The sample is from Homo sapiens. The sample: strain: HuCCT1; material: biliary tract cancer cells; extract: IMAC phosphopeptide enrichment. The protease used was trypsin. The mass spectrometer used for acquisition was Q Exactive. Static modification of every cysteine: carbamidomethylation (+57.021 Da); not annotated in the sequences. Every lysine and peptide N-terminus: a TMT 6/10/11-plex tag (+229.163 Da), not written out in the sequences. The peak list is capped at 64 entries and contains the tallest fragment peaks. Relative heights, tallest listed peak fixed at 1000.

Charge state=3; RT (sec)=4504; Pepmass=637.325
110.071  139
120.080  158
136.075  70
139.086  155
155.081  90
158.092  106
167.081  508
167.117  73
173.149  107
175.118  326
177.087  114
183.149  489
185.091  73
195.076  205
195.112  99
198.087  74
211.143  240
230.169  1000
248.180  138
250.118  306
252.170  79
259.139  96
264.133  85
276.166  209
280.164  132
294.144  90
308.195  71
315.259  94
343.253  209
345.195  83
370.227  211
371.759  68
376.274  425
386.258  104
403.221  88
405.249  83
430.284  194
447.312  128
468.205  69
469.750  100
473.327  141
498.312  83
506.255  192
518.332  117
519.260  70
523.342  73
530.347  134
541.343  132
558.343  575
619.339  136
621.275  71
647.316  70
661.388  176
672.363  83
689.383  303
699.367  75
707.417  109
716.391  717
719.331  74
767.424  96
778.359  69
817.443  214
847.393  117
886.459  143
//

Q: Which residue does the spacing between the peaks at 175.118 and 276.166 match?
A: Observed 101.048, residue mass 101.048, matched to threonine (T).

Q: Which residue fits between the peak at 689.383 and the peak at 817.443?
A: The peaks are 128.060 apart, matching glutamine (Q) with residue mass 128.059.

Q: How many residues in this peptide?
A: It contains 14 residues.

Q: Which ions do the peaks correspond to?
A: 230.169: tag ion, 716.391: y6, 558.343: b3, 175.118: y1, 689.383: b4, 817.443: b5, 343.253: b1, 276.166: y2, 430.284: b2, 506.255: y4, 661.388: a4, 886.459: b6-H3PO4, 619.339: y5, 530.347: a3, 158.092: y1-NH3, 259.139: y2-NH3, 315.259: a1, 699.367: y6-NH3, 308.195: int PIP

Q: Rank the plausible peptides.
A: LSQMQS[Phospho]PIPLTETR (confident, 99%)

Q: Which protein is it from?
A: Cytoplasmic tRNA 2-thiolation protein 2 (CTU2, Q2VPK5), residues 414 to 427.

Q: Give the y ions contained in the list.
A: y1, y2, y4, y5 and y6.